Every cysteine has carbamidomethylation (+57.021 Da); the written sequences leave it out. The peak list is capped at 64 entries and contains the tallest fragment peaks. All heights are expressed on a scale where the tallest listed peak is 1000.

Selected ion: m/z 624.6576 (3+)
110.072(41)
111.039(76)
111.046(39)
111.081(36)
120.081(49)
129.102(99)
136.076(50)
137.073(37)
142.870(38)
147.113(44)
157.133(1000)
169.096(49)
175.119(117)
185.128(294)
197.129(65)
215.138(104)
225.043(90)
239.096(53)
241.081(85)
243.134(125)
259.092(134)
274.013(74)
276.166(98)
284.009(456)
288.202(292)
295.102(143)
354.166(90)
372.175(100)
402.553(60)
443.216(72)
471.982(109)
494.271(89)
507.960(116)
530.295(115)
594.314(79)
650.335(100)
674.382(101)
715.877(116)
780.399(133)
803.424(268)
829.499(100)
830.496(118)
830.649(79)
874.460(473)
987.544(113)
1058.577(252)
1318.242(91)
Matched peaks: 175.119 (y1+) | 288.202 (y2+) | 674.382 (y5+) | 803.424 (y6+) | 874.460 (y7+) | 987.544 (y8+) | 494.271 (y8++) | 1058.577 (y9+) | 594.314 (y10++) | 185.128 (b2+) | 443.216 (b4+) | 157.133 (a2+) | 215.138 (LE-CO internal) | 241.081 (EE-H2O internal) | 243.134 (LE internal) | 259.092 (EE internal) | 354.166 (LEE-H2O internal) | 372.175 (LEE internal)
Shortlist:
#1 ALEELQ[+0.9840]EALAEKEELR (0.98)
Mods: deamidation on Q6
Matched intensity: 59%
Protein match: Protein Hook homolog 1 (HOOK1, Q9UJC3)
Residues: 183-198
Precursor neutral mass: 1870.951 Da

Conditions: Derived from Homo sapiens. Protein digestion was performed with trypsin. For these spectra the fragmentation method was HCD.